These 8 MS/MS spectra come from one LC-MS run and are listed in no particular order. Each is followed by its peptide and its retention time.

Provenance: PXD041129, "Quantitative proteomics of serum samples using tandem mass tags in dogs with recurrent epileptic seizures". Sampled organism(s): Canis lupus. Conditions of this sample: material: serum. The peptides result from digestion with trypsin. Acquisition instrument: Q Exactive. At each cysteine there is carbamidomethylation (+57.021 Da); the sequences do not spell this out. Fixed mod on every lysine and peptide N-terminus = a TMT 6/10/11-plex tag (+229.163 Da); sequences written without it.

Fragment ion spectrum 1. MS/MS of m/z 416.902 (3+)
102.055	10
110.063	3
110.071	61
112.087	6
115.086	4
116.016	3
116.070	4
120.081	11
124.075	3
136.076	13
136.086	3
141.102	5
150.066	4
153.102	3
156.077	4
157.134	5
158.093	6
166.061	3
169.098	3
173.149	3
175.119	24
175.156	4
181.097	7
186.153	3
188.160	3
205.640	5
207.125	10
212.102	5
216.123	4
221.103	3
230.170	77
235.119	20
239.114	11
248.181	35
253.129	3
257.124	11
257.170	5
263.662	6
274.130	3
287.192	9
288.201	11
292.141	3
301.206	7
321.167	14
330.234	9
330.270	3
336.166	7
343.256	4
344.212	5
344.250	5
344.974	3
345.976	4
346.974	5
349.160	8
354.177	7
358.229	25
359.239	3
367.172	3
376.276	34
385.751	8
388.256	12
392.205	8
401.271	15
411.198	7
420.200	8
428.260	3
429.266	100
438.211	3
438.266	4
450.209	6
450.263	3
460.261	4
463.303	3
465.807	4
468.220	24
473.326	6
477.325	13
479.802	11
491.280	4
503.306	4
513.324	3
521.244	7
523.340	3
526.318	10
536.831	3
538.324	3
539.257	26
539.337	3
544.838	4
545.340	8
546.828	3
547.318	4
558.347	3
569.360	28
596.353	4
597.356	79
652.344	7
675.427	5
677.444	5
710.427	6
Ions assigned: y1-H2O (102.055); imm H (110.071); internal-AP-CO (141.102); internal-AP (169.098); internal-PH-CO (207.125); internal-GGP (212.102); whole tag (230.170); internal-PH (235.119); y2-H2O (239.114); y2 (257.124); b1 (287.192); internal-GPH (292.141); a2 (330.234); y3-H2O (336.166); internal-GGPH (349.160); y3 (354.177); b2 (358.229); a3 (401.271); y4 (411.198); b3 (429.266); y5-H2O (450.209); y5 (468.220); y6-H2O (521.244); b4 (526.318); y6 (539.257); a5 (569.360); b5 (597.356); y7 (652.344)
Proposed sequence: GAAPALAGGPHT (confidence 99%)
tR = 50.5 min

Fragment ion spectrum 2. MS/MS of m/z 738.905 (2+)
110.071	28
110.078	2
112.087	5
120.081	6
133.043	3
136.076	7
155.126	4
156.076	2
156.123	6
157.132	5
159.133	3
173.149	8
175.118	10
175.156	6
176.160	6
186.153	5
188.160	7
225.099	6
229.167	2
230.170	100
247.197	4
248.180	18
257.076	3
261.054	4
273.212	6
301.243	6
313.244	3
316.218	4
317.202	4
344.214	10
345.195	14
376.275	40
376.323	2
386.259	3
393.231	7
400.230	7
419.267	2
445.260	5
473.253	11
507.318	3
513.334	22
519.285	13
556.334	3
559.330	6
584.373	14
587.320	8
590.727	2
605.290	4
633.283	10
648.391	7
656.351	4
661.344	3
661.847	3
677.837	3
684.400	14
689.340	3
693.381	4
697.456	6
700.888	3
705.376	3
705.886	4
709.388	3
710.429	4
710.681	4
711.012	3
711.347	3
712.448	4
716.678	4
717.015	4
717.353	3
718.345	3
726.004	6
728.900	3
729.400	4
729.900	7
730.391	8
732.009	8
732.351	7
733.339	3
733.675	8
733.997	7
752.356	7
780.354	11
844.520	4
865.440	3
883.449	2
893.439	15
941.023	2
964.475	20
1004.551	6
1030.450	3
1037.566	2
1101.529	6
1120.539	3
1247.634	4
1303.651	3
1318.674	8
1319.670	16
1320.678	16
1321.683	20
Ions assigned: imm H (110.071); imm F (120.081); imm C(cam) (133.043); whole tag (230.170); a1 (316.218); b1 (344.214); y1 (376.275); a2 (445.260); b2 (473.253); y2 (513.334); y3 (584.373); a3 (605.290); b3 (633.283); y4 (697.456); p-H2O++ (729.900); p-NH3++ (730.391); a4 (752.356); b4 (780.354); y5 (844.520); a5 (865.440); b5 (893.439); b6 (964.475); y6 (1004.551); b7 (1101.529)
Proposed sequence: NECFLAHK (confidence 99%)
tR = 53.8 min

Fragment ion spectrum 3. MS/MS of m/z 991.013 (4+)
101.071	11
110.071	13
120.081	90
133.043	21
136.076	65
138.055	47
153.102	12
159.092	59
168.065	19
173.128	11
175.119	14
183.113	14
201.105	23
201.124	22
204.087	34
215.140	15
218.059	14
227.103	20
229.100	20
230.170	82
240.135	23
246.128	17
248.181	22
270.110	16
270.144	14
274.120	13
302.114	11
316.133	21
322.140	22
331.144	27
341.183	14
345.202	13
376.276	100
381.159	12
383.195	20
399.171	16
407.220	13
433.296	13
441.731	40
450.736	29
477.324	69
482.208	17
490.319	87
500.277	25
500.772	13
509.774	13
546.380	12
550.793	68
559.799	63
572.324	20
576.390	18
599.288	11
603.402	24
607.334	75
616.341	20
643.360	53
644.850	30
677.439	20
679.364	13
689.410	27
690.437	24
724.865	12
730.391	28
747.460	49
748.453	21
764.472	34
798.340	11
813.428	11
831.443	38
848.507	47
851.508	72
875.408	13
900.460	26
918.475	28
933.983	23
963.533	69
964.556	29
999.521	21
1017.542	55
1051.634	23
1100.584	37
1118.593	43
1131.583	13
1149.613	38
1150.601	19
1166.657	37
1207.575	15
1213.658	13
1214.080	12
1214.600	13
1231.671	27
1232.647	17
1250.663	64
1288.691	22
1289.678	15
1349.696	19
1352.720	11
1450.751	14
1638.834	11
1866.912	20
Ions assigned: imm C(cam) (133.043); imm Y (136.076); imm W (159.092); internal-VT-CO (173.128); internal-VT-H2O (183.113); internal-PM-CO (201.105); internal-VT (201.124); internal-TL (215.140); internal-GC (218.059); internal-PM (229.100); whole tag (230.170); internal-CL-CO (246.128); internal-CL (274.120); internal-WD (302.114); internal-PMS (316.133); internal-TGY (322.140); internal-LGC (331.144); b1 (345.202); y1 (376.276); y2 (490.319); b3 (572.324); y3 (603.402); b4 (643.360); y4 (690.437); b5 (730.391); y5 (747.460); b6-H2O (813.428); b6 (831.443); y6 (848.507); b7-H2O (900.460); b7 (918.475); y15++ (933.983); y7 (963.533); b8-H2O (999.521); b8 (1017.542); b9-H2O (1100.584); b9 (1118.593); y8-H2O (1131.583); y8 (1149.613); b10-H2O (1213.658); b10 (1231.671); y9-H2O (1232.647); y9 (1250.663); b11 (1288.691); y11 (1450.751); y13 (1638.834)
Proposed sequence: DNIASTSVTLGCLVTGYLPMSTTVTWDTGSLNK (confidence 99%)
tR = 110.3 min

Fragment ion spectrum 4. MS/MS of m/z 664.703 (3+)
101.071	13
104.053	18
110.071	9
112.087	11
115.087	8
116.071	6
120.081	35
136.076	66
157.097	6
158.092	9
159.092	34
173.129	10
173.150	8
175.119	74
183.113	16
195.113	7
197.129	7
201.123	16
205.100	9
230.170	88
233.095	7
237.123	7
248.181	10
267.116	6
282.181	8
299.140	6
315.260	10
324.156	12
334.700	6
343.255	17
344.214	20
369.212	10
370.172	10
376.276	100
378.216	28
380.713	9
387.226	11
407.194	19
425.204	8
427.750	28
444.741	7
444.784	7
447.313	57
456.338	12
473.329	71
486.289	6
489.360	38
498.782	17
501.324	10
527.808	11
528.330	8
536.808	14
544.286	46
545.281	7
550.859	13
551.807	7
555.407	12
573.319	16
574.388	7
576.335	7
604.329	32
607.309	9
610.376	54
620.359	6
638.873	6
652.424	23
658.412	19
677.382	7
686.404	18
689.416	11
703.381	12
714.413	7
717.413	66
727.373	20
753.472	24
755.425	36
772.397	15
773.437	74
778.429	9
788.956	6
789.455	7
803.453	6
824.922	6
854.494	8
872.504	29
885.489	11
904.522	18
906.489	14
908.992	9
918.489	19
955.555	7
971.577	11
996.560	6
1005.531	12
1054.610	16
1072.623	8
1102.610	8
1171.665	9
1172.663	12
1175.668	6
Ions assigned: imm Q (101.071); imm M (104.053); imm Y (136.076); whole tag (230.170); y1 (376.276); y4++ (387.226); y2 (447.313); b4 (573.319); y3 (610.376); a5 (658.412); b5 (686.404); b6-H2O (755.425); b6 (773.437); b7-H2O (854.494); b7 (872.504); b8 (971.577); b9-H2O (1054.610); b9 (1072.623)
Proposed sequence: GQGTLSVVTM[+15.9949]YYAK (confidence 99%)
Probably co-isolated: NPYLPPETVTYLK (3+), giving y2 (489.360); b3 (604.329); y3 (652.424); b4 (717.413); y4 (753.472)
tR = 81.6 min

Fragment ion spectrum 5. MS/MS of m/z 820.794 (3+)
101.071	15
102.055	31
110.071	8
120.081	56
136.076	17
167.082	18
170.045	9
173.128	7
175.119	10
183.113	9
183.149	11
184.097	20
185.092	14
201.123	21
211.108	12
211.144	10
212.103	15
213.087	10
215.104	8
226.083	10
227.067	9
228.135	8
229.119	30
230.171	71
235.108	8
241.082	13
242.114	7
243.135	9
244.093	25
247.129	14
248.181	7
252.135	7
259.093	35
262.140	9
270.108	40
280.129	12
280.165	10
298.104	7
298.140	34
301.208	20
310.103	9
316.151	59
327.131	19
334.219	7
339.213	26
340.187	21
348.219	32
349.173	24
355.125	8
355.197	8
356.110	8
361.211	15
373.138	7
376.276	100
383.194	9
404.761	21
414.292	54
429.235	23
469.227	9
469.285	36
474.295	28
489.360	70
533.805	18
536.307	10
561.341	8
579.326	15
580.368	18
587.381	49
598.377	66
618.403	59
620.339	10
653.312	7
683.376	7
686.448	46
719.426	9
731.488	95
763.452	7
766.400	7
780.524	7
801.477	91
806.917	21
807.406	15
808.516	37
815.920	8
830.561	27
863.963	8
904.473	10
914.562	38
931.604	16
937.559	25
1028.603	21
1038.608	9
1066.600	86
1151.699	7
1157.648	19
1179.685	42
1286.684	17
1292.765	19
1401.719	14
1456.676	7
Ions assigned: imm Q (101.071); imm E (102.055); whole tag (230.171); internal-NEE-H2O (355.125); b1 (361.211); internal-NEE (373.138); y1 (376.276); b2 (474.295); y2 (489.360); b3 (587.381); y3 (618.403); b4 (686.448); y4 (731.488); b5 (801.477); y5 (830.561); b6 (914.562); y6 (931.604); b7 (1028.603); b8 (1157.648); b9 (1286.684); b10 (1401.719)
Proposed sequence: MLLVDLNEEDQTVLELK (confidence 99%)
tR = 102.7 min

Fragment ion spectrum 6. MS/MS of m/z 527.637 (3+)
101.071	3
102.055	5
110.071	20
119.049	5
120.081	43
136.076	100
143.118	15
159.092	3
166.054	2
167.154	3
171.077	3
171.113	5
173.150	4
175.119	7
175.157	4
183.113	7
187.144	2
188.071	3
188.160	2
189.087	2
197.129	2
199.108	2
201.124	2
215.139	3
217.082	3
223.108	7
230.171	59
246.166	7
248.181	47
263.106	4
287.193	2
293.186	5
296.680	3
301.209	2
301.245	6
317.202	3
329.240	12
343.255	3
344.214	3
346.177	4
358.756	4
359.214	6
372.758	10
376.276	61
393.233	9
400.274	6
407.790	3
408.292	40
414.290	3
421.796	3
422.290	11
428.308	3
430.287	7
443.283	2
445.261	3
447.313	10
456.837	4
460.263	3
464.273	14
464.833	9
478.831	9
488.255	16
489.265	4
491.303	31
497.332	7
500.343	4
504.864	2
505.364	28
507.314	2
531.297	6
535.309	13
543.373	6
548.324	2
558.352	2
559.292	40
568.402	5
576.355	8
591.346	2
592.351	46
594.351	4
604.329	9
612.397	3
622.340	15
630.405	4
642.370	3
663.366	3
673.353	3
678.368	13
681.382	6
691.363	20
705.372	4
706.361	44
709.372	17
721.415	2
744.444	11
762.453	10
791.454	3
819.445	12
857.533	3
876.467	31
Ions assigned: imm E (102.055); imm F (120.081); whole tag (230.171); y3++ (296.680); y4-H2O++ (344.214); b1 (359.214); y1 (376.276); a2 (460.263); b2 (488.255); y2 (491.303); a3 (531.297); b3 (559.292); y3 (592.351); a4 (678.368); b4 (706.361); y5-H2O (744.444); y5 (762.453); a5 (791.454); b5 (819.445); y6-H2O (857.533); b6 (876.467)
Proposed sequence: EEAFLGITDK (confidence 99%)
tR = 78.1 min

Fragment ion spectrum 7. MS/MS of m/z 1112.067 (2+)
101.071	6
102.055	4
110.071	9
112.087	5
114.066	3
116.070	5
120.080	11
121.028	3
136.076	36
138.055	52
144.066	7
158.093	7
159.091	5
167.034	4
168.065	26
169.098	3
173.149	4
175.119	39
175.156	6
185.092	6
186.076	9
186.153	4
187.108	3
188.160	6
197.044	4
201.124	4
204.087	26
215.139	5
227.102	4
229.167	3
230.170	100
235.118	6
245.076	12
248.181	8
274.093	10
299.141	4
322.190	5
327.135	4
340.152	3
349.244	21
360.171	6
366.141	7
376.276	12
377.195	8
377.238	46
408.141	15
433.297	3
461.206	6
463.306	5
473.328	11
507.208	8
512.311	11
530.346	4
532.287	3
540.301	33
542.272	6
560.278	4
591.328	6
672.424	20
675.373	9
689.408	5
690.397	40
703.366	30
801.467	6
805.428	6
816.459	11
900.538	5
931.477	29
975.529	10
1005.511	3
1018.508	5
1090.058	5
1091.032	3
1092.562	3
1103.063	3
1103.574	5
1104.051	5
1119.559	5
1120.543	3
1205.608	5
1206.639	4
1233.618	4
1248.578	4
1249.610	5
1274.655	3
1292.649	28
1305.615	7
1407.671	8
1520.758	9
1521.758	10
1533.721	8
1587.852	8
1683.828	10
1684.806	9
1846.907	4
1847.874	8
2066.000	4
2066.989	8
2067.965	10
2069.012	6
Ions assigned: imm E (102.055); imm R-NH3 (112.087); imm F (120.080); imm Y (136.076); y1-NH3 (158.093); y1 (175.119); internal-VT (201.124); internal-TI (215.139); whole tag (230.170); internal-YY-CO (299.141); internal-YY (327.135); a1 (349.244); y3-NH3 (360.171); y3 (377.195); b1 (377.238); a2 (512.311); b2 (540.301); y5 (591.328); a3 (675.373); y6 (690.397); b3 (703.366); y7 (805.428); b4 (816.459); b5 (931.477); y9 (975.529); b6 (1018.508); p-H2O++ (1103.063); p-H2O++ M+1 (1103.574); b7 (1119.559); y11 (1205.608); y12-H2O (1274.655); y12 (1292.649); b9 (1305.615); y13 (1407.671); y14 (1520.758); y14 M+1 (1521.758); b11 (1533.721); y15 (1683.828); b14 (1846.907)
Proposed sequence: FYYIDSTEGLDVTIMAR (confidence 99%)
tR = 97.3 min

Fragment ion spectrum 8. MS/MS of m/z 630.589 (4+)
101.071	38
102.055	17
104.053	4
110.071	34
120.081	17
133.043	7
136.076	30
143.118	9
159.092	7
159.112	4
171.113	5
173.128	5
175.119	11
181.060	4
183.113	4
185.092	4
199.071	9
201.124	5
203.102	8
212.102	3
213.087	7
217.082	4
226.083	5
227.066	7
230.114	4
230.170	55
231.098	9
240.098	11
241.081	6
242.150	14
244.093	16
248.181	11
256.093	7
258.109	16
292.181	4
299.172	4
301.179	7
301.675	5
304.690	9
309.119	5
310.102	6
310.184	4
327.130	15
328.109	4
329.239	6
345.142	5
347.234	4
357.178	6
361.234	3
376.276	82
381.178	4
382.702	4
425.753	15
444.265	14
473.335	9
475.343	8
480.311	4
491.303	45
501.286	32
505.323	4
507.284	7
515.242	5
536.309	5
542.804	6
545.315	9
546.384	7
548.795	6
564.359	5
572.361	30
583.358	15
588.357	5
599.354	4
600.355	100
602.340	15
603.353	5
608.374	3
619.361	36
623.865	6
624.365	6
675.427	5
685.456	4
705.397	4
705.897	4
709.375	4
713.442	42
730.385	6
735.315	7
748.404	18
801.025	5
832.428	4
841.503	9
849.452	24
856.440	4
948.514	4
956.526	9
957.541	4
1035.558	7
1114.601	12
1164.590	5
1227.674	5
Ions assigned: imm Q (101.071); imm E (102.055); internal-GI-CO (143.118); internal-GI (171.113); internal-VT-CO (173.128); internal-VT-H2O (183.113); internal-DT-H2O (199.071); internal-VT (201.124); internal-TE-CO (203.102); internal-TE-H2O (213.087); internal-DT (217.082); internal-QE-CO (230.114); whole tag (230.170); internal-TE (231.098); internal-QE-H2O (240.098); internal-IQ (242.150); internal-QD (244.093); internal-QE (258.109); internal-GIQ (299.172); y3-H2O++ (301.179); y3-NH3++ (301.675); y3++ (310.184); internal-QDT-H2O (327.130); b1 (329.239); internal-QDT (345.142); internal-IQD (357.178); y1 (376.276); b2 (444.265); y2 (491.303); b3 (501.286); a4 (572.361); b4 (600.355); y3-NH3 (602.340); y3 (619.361); b5 (713.442); y4-H2O (730.385); y4 (748.404); y5-NH3 (832.428); b6 (841.503); y5 (849.452); y6 (948.514); b7 (956.526); y7 (1035.558); b9 (1114.601); y8 (1164.590); b10 (1227.674)
Proposed sequence: VDGVIQDTGIQESVTEQDK (confidence 99%)
tR = 75.4 min